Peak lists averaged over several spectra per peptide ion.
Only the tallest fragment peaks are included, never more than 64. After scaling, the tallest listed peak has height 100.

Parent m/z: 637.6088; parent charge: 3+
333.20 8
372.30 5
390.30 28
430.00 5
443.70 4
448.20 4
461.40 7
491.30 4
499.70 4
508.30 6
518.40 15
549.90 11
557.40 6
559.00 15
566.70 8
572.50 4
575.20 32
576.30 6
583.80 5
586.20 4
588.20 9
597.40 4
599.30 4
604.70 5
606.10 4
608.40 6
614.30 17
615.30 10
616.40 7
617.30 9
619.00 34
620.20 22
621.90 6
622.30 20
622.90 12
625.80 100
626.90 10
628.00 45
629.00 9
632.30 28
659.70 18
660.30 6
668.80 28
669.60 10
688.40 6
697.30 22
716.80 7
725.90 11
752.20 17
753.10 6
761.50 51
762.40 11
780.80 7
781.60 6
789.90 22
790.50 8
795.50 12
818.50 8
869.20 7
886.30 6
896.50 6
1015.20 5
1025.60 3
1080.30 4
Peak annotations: [(333.20, "y3"), (372.30, "y4-H2O"), (390.30, "y4"), (461.40, "y5"), (518.40, "y6"), (549.90, "b9-H2O^2"), (557.40, "y7-H2O"), (559.00, "b9^2"), (575.20, "y7"), (576.30, "y7 iso1"), (614.30, "y8-H2O"), (632.30, "y8"), (668.80, "b11^2"), (697.30, "b12^2"), (725.90, "b13^2"), (761.50, "b14^2"), (789.90, "b15^2"), (795.50, "y9"), (818.50, "b16^2"), (886.30, "b7"), (896.50, "y10"), (1025.60, "y11")]
Best hit: EAM(+15.99)HQC(+57.02)IETYGGGAGGTR (high, 99%)
PTMs: oxidation on M3 and carbamidomethylation on C6
Molecular formula: C76H119N25O29S2
Theoretical neutral mass: 1909.8047 Da
Bonds covered: 10 of 17
Protein: 5-aminolevulinate synthase, mitochondrial (hem1, O14092)

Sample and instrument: Sample organism: Schizosaccharomyces pombe. Fragmentation was carried out by CID. Fragment m/z values are accurate only to about 0.5.